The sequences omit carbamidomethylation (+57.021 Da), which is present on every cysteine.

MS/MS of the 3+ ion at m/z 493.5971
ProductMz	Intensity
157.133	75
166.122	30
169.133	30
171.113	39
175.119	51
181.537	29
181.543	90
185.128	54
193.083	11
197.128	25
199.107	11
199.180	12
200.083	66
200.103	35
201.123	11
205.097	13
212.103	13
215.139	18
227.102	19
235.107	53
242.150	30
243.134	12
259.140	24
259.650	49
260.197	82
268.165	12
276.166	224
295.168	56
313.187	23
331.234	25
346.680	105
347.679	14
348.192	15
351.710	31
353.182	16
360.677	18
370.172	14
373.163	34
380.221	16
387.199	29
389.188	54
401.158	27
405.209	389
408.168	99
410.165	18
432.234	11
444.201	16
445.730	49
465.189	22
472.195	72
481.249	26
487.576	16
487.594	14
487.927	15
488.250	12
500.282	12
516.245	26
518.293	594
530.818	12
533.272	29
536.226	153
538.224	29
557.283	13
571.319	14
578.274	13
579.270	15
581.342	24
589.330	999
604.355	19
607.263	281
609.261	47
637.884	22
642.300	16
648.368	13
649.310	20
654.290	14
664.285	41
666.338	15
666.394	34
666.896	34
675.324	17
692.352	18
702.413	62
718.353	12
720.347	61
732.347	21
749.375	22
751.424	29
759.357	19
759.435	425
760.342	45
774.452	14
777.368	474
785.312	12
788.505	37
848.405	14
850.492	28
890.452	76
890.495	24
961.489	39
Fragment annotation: 157.133 -> a2, 166.122 -> y3^2, 185.128 -> b2, 260.197 -> y2, 295.168 -> y5^2, 331.234 -> y3, 351.710 -> y6^2, 389.188 -> b7^2, 445.730 -> b8^2, 487.594 -> precursor-H2O^3, 487.927 -> precursor-NH3^3, 571.319 -> y5-H2O, 579.270 -> b5, 589.330 -> y5, 702.413 -> y6, 759.357 -> b7-H2O, 760.342 -> b7-NH3, 777.368 -> b7, 890.452 -> b8
Candidate: LAKVETPLEEAIK + a calcium ion in place of two protons (+37.947 Da) (site open)
ID confidence: 50%
Observed mass: 1477.769 Da

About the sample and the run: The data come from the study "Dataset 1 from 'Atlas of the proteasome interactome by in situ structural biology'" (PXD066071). organism=Homo sapiens. Recorded for this sample: treatment: in situ SDA crosslinking with UV; fraction: SEC fraction 9. The digestion used trypsin. Measurements were performed with Orbitrap Eclipse as the instrument.